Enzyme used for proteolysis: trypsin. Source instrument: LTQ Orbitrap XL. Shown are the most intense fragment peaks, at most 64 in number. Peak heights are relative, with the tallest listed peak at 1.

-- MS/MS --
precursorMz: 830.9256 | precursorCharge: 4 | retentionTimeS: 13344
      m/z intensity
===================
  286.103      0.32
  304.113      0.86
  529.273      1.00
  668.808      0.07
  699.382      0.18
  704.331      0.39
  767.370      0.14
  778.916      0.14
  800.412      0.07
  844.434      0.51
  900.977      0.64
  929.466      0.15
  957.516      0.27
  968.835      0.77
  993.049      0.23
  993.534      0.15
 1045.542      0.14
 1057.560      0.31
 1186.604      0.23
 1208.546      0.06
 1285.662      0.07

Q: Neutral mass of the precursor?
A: 3319.673 Da, the result of (m/z minus 1.00728) times 4.

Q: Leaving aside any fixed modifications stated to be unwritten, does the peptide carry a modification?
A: The answer is no.

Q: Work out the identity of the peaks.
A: 529.273: y_4; 699.382: y_6; 800.412: y_7; 929.466: y_8; 1057.560: y_9; 1186.604: y_10; 1285.662: y_11; 778.916: y_14(2+); 844.434: y_15(2+); 900.977: y_16(2+); 957.516: y_17(2+); 993.049: y_18(2+); 968.835: y_25(3+); 304.113: b_3; 1208.546: b_10; 668.808: b_11(2+); 704.331: b_12(2+); 286.103: b_3-H2O

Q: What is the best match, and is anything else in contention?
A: STDLPYRDPYQALIMASLVEKETGIPQER, 0.99

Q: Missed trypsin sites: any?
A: Missed after R7 and K21; count 2.

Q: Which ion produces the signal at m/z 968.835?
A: The annotation at m/z 968.835 is y_25(3+), which stands for the last 25 residues (PYRDPYQALIMASLVEKETGIPQER), charge 3+.

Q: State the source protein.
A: Endolytic murein transglycosylase (yceG, Q88LL2), residues 207 to 235.

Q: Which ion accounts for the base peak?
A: You are looking at y_4 at m/z 529.273, which corresponds to the last 4 residues (PQER), charge 1+.